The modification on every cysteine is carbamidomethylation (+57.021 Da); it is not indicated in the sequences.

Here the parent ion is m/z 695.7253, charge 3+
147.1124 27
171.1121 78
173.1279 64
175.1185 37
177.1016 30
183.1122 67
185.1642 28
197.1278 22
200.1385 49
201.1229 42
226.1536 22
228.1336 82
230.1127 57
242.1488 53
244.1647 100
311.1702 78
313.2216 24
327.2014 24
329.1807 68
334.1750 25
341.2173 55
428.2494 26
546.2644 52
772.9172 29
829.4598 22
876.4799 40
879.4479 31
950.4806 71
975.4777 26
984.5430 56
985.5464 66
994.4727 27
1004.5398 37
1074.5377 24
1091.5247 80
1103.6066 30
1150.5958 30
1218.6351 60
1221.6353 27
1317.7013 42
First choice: VTQVIGAVVDVQFDEKLPK
Confidence: 0.99
Competing matches: none found
Modifications: none | Chemical formula: C95H157N23O29 | Bond coverage: 11 of 18 | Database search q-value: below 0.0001 | Protein: ATP synthase subunit beta (atpB, B7FS46) | Order taken from the database: V1-T2, G6-V8, F13-L17
Identified fragments: 147.1124 y1, 171.1121 internal IG, 173.1279 a2, 183.1122 b2-H2O, 200.1385 internal QV-CO, 201.1229 b2, 226.1536 y2-H2O, 228.1336 internal QV, 230.1127 internal TQ, 242.1488 internal IGA, 244.1647 y2, 311.1702 b3-H2O, 327.2014 internal GAVV, 329.1807 b3, 341.2173 internal QVI, 428.2494 b4, 772.9172 y14++, 829.4598 y15++, 876.4799 y7, 984.5430 y18-H2O++, 1004.5398 y8, 1103.6066 y9, 1218.6351 y10, 1317.7013 y11

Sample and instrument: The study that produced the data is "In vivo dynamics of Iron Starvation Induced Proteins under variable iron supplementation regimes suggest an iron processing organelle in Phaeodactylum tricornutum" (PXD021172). Organism: Phaeodactylum tricornutum. Experimental condition: material: cells. The peptides result from digestion with trypsin. Spectra from Q Exactive Plus.